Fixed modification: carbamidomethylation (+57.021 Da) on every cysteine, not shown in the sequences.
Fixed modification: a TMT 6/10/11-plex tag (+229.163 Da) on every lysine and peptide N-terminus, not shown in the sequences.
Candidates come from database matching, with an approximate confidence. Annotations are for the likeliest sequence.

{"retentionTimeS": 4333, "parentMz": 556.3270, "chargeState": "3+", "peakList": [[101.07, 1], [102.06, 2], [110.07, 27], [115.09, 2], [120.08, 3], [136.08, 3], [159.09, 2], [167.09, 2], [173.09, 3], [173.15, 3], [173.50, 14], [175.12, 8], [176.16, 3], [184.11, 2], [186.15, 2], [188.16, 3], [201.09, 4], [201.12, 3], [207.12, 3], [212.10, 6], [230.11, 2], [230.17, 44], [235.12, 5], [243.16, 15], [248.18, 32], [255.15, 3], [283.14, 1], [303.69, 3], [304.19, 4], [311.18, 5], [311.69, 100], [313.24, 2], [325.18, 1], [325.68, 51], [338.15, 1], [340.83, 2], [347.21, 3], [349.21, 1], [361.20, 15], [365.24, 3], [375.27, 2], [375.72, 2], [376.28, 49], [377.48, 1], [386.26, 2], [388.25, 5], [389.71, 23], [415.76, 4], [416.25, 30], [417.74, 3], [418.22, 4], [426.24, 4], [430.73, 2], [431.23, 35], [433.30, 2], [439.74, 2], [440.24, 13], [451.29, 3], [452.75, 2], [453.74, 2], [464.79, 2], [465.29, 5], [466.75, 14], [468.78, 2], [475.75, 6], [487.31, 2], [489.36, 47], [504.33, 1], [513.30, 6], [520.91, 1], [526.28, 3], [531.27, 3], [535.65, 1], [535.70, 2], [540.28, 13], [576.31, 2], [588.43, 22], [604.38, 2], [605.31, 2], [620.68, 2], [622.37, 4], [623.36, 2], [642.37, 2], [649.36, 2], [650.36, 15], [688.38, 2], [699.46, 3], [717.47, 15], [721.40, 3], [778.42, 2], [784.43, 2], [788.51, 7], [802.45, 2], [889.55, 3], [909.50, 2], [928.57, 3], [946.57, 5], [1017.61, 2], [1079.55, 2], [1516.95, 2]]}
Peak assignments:
ion	m/z
y1 +K	376.28
y2 +I	489.36
y3 +V	588.43
y4 +E	717.47
y5 +A	788.51
y6 +T	889.55
y7 +G	946.57
y8 +A	1017.61
b1 +W	416.25
b2 +P	513.30
b3 +H	650.36
b3²⁺	325.68
b4 +A	721.40
b4²⁺	361.20
b5 +G	778.42
b5²⁺	389.71
b6²⁺ +T	440.24
b7²⁺ +A	475.75
b8 +E	1079.55
b8²⁺	540.28
y4-H2O	699.46
y7-H2O	928.57
b6-H2O²⁺	431.23
b7-H2O²⁺	466.75
b8-H2O²⁺	531.27
a1	388.25
a3	622.37
int. TA	173.09
int. AE	201.09
int. PH-CO	207.12
int. AGT-H2O	212.10
int. AGT	230.11
int. PH	235.12
imm(E)	102.06
imm(H)	110.07
imm(W)	159.09
cleaved tag	230.17
Hits:
#1 WPHAGTAEVIK | near certain
Elemental formula: C72[13C]8H125N17[15N]2O19 | Mass error: -1.0 ppm | Share of listed intensity explained: 62% | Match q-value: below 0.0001 | Precursor neutral mass: 1665.959 Da | Order not fixed by the main ion series: none

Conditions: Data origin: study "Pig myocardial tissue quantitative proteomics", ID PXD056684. The sample was obtained from Sus scrofa domesticus. The sample: strain: Large White; material: myocardial tissue. The protease used was trypsin. Tandem mass spectra were obtained on Orbitrap Fusion by means of HCD fragmentation.